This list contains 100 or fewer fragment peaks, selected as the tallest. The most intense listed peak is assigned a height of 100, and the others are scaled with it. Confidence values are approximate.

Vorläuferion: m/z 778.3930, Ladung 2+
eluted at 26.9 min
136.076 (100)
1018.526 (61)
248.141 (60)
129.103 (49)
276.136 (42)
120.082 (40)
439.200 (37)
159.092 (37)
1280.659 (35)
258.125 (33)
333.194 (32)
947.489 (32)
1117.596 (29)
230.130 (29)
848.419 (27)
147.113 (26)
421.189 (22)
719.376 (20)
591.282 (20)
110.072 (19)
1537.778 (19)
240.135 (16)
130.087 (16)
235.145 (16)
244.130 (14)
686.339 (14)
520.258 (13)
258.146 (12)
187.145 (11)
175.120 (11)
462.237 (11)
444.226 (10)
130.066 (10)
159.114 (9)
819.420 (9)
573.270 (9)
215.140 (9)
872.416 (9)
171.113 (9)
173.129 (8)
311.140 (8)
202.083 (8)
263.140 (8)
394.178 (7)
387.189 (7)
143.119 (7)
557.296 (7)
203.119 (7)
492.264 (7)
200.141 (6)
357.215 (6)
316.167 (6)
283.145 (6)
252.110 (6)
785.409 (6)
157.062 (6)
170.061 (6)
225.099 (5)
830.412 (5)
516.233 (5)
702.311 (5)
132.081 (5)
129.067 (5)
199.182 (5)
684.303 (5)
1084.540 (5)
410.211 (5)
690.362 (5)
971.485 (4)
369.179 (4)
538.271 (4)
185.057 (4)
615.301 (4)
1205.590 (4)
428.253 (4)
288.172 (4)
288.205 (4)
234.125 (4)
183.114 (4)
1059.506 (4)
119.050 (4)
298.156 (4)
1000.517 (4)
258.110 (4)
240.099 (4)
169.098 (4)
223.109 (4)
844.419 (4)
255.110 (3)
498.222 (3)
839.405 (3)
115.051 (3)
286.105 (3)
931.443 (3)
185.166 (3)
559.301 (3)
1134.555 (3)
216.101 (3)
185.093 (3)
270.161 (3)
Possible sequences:
1) QFYVAVEKEEWK (0.99)
PTMs: none | Calculated mass: 1554.7718 Da | Share of listed intensity explained: 71% | Species: Plasmodium falciparum | Measured neutral mass: 1554.771 Da | Order not shown by the fragments: Q1-F2
Marked peaks: y1 at 147.113, y2 at 333.194, y3 at 462.237, y4 at 591.282, y5 at 719.376, y6 at 848.419, y7 at 947.489, y8 at 1018.526, y9 at 1117.596, y9^2 at 559.301, y10 at 1280.659, b2 at 276.136, b3 at 439.200, b4 at 538.271, y1-18 at 129.103, y1-17 at 130.087, y2-17 at 316.167, y3-18 at 444.226, y4-18 at 573.270, y6-18 at 830.412, y8-18 at 1000.517, b2-18 at 258.125, b3-18 at 421.189, b4-18 at 520.258, b6-18 at 690.362, b10-18 at 1205.590, a2 at 248.141, VA-28 internal at 143.119, VA internal at 171.113, YV-28 internal at 235.145, EK-18 internal at 240.135, EK internal at 258.146, YV internal at 263.140, FY-28 internal at 283.145, FY internal at 311.140, VEK internal at 357.215, EKE-18 internal at 369.179, EKE internal at 387.189, FYV internal at 410.211, AVEK internal at 428.253, EKEE internal at 516.233, immonium F at 120.082, immonium Y at 136.076, immonium W at 159.092

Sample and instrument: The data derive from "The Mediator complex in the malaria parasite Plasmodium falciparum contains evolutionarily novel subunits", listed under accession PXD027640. Organism(s): Plasmodium falciparum 3D7. The digestion used trypsin. Data were collected on Q Exactive.